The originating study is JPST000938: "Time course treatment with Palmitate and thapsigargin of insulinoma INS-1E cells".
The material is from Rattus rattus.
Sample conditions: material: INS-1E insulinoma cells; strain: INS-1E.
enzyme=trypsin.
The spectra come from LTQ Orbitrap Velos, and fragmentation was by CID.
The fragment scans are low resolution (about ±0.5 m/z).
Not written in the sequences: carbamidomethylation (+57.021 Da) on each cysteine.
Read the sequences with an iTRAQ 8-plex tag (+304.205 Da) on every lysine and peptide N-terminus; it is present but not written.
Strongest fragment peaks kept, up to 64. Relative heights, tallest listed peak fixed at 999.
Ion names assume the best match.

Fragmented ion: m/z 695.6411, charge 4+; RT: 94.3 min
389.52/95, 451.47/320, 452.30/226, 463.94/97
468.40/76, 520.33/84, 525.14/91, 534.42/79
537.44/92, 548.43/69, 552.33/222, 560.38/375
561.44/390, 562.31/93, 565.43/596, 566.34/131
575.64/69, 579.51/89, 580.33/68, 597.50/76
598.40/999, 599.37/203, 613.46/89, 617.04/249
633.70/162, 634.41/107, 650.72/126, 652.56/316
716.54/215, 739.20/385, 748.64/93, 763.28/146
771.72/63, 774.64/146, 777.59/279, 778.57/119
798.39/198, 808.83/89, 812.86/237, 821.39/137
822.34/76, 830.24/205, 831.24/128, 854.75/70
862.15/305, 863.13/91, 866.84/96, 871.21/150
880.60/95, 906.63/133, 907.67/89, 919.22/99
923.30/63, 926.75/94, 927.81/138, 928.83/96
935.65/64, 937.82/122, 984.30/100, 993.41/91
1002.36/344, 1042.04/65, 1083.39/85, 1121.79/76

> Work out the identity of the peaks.
y1+ = 451.47, y2+ = 598.40, y4+ = 798.39, y5++ = 463.94, y6++ = 520.33, y10++ = 748.64, y11++ = 830.24, y12++ = 880.60, y13++ = 937.82, y14++ = 1002.36, b2+ = 565.43, b4+ = 777.59, b5+ = 906.63, b7++ = 561.44, b12++ = 871.21, b13++ = 927.81, b15++ = 1042.04, b2-NH3+ = 548.43, b12-H2O++ = 862.15, a2+ = 537.44, b2+ isotope = 566.34, y2+ isotope = 599.37, b4+ isotope = 778.57, b5+ isotope = 907.67

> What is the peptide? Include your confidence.
* FILVENTYEEVVLQTVM[+15.9949]K (confident)

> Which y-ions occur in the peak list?
y1, y2, y4, y5, y6, y10, y11, y12, y13 and y14.

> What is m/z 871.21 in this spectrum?
That peak, m/z 871.21, is b12++: the first 12 residues (FILVENTYEEVV), charge 2+.

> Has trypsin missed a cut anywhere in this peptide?
Zero.